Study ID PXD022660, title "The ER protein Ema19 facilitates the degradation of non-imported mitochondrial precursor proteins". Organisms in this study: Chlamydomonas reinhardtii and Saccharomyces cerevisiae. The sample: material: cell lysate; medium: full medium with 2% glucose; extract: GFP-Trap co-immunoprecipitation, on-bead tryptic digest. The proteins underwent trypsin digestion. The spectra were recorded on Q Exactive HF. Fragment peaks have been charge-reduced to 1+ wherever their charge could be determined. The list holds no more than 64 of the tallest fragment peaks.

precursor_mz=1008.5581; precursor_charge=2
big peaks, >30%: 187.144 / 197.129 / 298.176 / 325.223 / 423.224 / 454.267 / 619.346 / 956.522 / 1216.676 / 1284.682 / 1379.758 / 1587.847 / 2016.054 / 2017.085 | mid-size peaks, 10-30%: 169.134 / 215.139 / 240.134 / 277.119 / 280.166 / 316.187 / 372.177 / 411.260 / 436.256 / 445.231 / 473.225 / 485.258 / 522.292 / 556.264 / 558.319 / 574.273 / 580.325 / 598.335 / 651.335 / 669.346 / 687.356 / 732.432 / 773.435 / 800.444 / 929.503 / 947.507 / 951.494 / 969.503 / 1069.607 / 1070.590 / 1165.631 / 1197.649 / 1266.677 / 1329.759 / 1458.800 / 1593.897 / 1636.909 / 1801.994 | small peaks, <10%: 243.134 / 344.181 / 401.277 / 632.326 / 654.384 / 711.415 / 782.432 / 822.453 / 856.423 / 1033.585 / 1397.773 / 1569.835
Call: ITTIEEIFLHSLPVKEF
Probability: 99%
Chemical formula: C96H150N20O27; Monoisotopic mass: 2015.0979 Da; Matched intensity: 73%; Bonds covered: 13 of 16; Taxon: Saccharomyces cerevisiae; Specificity: one end was not made by the enzyme
Peak annotations: 298.176 (b3-H2O); 619.346 (y5); 423.224 (y3); 1379.758 (b12-H2O); 1587.847 (y13); 1216.676 (y10); 197.129 (b2-H2O); 956.522 (y8); 325.223 (int. PVK); 187.144 (a2); 1284.682 (b11); 454.267 (int. PVKE); 1458.800 (y12); 1266.677 (b11-H2O); 215.139 (b2); 1197.649 (b10); 687.356 (b6); 277.119 (y2-H2O); 1329.759 (y11); 669.346 (b6-H2O); 316.187 (b3); 411.260 (b4-H2O); 1593.897 (b14); 372.177 (int. IEE); 947.507 (b8); 1069.607 (y9); 445.231 (int. TTIE); 929.503 (b8-H2O); 800.444 (b7); 473.225 (int. TIEE); 485.258 (int. IEEI); 1801.994 (y15); 522.292 (y4); 732.432 (y6); 558.319 (b5); 1397.773 (b12); 782.432 (b7-H2O); 1569.835 (y13-H2O); 344.181 (int. TIE); 243.134 (int. IE)